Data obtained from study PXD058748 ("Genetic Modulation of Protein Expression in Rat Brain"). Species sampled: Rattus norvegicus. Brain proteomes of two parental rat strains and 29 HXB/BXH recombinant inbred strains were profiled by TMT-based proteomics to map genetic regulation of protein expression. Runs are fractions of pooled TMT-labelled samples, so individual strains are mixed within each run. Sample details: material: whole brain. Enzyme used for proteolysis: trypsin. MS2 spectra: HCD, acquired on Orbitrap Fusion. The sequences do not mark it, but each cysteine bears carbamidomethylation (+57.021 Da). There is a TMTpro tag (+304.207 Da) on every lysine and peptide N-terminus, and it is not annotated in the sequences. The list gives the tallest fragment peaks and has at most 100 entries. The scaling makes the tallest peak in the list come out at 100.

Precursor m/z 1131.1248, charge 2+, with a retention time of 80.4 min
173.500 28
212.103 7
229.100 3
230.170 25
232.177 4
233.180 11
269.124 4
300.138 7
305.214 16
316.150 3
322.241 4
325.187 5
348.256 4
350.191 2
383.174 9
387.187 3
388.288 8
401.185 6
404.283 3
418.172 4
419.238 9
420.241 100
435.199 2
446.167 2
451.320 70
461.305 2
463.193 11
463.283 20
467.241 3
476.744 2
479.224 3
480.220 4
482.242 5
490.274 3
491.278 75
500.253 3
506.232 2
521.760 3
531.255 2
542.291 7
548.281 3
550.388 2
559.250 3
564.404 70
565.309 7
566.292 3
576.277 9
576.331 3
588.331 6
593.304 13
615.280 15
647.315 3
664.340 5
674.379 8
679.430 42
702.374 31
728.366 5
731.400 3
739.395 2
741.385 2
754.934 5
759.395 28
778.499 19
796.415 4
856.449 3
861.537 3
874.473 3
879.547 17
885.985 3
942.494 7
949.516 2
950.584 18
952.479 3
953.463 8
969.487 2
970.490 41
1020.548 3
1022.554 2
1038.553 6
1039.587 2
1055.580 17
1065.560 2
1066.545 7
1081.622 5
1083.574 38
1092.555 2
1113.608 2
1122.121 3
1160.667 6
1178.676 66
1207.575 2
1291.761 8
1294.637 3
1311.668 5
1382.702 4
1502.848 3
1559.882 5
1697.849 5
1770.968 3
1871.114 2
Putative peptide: DAPNGPNLPMATVDIK
Certainty: 99%
Close rivals: none in contention
Cleavages seen: 15 of 15 | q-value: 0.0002 | Observed mass: 2260.235 Da | Order not fixed by the main ion series: none
Peaks accounted for: y1 451.320; y2 564.404; y3 679.430; y4 778.499; y5 879.547; y6 950.584; y7 1081.622; y8 1178.676; y9 1291.761; y11 1502.848; y12 1559.882; y14 1770.968; y14++ 885.985; b1 420.241; b2 491.278; b3 588.331; b4 702.374; b5 759.395; b6 856.449; b7 970.490; b8 1083.574; b10 1311.668; b11 1382.702; b14 1697.849; y5-H2O 861.537; y8-H2O 1160.667; b5-H2O 741.385; b7-H2O 952.479; b7-NH3 953.463; b8-H2O 1065.560; b8-NH3 1066.545; b10-NH3 1294.637; a2 463.283; a4 674.379; a5 731.400; a7 942.494; a8 1055.580; precursor-H2O++ 1122.121; int(PN) 212.103; int(PM) 229.100; int(PNG) 269.124; int(PMA) 300.138; int(TVD) 316.150; int(PNL) 325.187; int(ATVD) 387.187; int(PMAT) 401.185; int(PNGPN) 480.220; int(PMATV) 500.253; int(PNGPNL) 593.304; int(PMATVD) 615.280; whole tag 305.214